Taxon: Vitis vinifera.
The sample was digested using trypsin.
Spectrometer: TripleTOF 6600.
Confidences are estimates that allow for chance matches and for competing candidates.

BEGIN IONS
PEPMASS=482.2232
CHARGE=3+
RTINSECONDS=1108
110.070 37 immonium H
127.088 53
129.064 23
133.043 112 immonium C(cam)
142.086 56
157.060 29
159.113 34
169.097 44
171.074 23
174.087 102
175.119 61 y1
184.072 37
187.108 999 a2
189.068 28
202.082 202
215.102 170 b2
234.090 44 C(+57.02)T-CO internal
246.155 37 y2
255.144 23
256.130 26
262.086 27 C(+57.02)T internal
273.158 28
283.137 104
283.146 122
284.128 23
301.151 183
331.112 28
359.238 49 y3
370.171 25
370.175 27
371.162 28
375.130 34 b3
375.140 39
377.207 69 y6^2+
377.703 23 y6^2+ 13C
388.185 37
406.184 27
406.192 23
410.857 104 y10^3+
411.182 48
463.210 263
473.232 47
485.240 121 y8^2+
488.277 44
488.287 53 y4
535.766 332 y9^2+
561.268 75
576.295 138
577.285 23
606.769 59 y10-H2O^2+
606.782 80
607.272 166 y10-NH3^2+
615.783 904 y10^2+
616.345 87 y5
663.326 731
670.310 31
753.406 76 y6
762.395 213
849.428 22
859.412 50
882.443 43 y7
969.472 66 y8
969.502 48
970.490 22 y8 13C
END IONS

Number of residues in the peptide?
12 residues in total.

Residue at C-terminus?
R (arginine).

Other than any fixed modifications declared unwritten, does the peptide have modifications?
Yes. To be listed: carbamidomethylation on C3.

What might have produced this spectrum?
1. DVC(+57.02)TSEHQELAR | confident